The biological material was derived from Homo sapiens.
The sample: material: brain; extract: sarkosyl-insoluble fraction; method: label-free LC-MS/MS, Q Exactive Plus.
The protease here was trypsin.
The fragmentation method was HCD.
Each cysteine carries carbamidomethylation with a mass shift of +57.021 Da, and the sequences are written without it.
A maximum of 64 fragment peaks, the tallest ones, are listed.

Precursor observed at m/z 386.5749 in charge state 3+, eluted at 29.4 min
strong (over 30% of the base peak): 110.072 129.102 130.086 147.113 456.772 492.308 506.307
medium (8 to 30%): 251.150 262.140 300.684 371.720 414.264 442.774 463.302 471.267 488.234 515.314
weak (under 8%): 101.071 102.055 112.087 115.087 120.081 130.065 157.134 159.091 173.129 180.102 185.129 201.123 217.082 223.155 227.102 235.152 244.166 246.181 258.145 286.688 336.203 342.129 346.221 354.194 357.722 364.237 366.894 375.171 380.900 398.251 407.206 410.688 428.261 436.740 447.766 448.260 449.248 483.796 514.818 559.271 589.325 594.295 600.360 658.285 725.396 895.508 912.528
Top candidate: RGVRVSSIGVK (confidence 99%)
Modifications: none | Elemental formula: C49H92N18O14 | Calculated monoisotopic mass: 1156.7040 Da | Matched intensity: 46% | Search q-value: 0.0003 | Organism: Homo sapiens | Residues whose order the peaks leave open: R1-R4, V5-S7
Labelled peaks: [(147.113, "y1"), (246.181, "y2"), (235.152, "b4 2+"), (371.720, "b7 2+"), (428.261, "b8 2+"), (912.528, "b9"), (456.772, "b9 2+"), (506.307, "b10 2+"), (129.102, "y1-H2O"), (130.086, "y1-NH3"), (895.508, "b9-NH3"), (447.766, "b9-H2O 2+"), (448.260, "b9-NH3 2+"), (380.900, "prec-NH3 3+"), (173.129, "SI-CO internal"), (201.123, "SI internal"), (258.145, "SIG internal"), (112.087, "immonium R-NH3")]